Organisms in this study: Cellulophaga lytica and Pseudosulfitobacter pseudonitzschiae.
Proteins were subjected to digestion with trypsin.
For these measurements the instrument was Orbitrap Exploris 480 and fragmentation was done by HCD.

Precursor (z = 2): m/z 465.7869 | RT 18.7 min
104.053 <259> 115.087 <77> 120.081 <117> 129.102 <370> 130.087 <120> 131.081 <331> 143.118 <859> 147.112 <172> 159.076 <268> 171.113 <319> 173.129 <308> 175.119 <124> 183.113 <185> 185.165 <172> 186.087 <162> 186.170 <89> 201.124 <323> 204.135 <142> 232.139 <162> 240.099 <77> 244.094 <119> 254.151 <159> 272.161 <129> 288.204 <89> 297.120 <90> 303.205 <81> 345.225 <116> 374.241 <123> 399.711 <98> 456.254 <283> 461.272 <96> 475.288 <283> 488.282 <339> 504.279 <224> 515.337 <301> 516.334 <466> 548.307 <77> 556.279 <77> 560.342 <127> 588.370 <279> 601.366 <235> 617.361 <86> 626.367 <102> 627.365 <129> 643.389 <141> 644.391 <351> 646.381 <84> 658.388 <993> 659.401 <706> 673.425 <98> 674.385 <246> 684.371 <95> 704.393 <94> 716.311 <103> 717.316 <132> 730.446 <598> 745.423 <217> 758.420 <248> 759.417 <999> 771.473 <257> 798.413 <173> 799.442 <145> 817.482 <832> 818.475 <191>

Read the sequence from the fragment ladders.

A precursor at m/z 465.7869 with charge 2+ means a neutral mass of 929.559 Da.

y ions read from the C-terminal end; the starting point is water plus a proton (19.018):
y1 147.112: +128.094 = K
y2 204.135: +57.023 = G
y3 303.205: +99.070 = V
y4 374.241: +71.036 = A
y5 475.288: +101.047 = T
y6 588.370: +113.082 = L/I
y7 659.401: +71.031 = A
y8 730.446: +71.045 = A
y9 817.482: +87.036 = S
MH+ exceeds the last y ion by 113.08, corresponding to L/I

b ladder as read from the N-terminus, with a proton (1.007) as the base:
b2 201.124: +200.117 = a gap that could be L/I + S, or T + V
b3 272.161: +71.037 = A

The match is the peptide ISAAITAVGK. Its calculated mass is 929.555 Da. The steps do not tell L from I, so the letters chosen there are not shown by the ladders.

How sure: 0.99
Ion assignments:
129.102 → y1-H2O
130.087 → y1-NH3
147.112 → y1
173.129 → a2
183.113 → b2-H2O
201.124 → b2
204.135 → y2
254.151 → b3-H2O
272.161 → b3
303.205 → y3
374.241 → y4
475.288 → y5
588.370 → y6
659.401 → y7
730.446 → y8
817.482 → y9